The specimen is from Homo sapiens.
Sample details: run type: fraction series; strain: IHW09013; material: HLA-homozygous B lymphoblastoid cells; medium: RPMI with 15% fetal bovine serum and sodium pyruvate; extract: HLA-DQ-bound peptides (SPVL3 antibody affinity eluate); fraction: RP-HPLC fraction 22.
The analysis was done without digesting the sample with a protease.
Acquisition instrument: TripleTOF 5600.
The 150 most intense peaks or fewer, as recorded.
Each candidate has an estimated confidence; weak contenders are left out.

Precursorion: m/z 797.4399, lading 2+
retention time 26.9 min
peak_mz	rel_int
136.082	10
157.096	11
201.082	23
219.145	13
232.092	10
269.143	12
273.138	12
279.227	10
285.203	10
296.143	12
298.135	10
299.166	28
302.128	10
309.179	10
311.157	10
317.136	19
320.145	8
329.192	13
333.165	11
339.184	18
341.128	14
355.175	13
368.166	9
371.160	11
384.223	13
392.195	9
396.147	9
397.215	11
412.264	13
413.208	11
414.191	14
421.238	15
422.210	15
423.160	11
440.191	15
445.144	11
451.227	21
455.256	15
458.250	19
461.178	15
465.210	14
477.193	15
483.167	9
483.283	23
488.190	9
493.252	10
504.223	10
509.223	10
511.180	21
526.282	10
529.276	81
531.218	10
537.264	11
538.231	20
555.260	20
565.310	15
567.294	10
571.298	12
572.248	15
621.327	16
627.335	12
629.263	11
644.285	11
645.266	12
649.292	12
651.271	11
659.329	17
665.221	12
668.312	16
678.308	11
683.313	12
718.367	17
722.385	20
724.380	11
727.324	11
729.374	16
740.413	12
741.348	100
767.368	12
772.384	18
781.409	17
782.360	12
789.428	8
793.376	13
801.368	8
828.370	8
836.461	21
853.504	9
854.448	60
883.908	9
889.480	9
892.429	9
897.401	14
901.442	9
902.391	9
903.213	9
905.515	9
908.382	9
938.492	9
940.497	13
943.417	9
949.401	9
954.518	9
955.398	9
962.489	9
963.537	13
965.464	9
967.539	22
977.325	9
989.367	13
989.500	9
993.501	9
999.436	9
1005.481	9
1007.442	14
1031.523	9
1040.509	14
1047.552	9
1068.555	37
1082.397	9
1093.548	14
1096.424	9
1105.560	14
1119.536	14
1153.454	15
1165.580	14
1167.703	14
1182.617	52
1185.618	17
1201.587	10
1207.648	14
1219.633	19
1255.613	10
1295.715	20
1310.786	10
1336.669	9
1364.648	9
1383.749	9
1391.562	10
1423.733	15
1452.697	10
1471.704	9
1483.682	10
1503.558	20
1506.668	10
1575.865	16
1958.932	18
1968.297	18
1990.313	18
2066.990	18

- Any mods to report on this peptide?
  No modification to report.

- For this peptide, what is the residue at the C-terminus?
  That is alanine (A).

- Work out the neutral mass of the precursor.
  1592.865 Da, which is the difference m/z − 1.00728 multiplied by 2.

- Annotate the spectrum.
  302.128 y3 +DPA, 458.250 y4 +R, 529.276 y5 +A, 644.285 y6 +D, 741.348 y7 +P, 854.448 y8 +L, 967.539 y9 +I, 1068.555 y10 +T, 1182.617 y11 +N, 1295.715 y12 +L, 1423.733 y13 +Q, 299.166 b3 +GIQ, 412.264 b4 +L, 526.282 b5 +N, 627.335 b6 +T, 740.413 b7 +I, 853.504 b8 +L, 1165.580 y11-NH3, 722.385 b7-H2O, 836.461 b8-NH3, 1047.552 b10-H2O

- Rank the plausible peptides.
  GIQLNTILPDARDPA
How sure: 99%

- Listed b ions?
  b3, b4, b5, b6, b7 and b8.

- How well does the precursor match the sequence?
  Compared with the calculated m/z (797.4334), the error amounts to +8.2 ppm.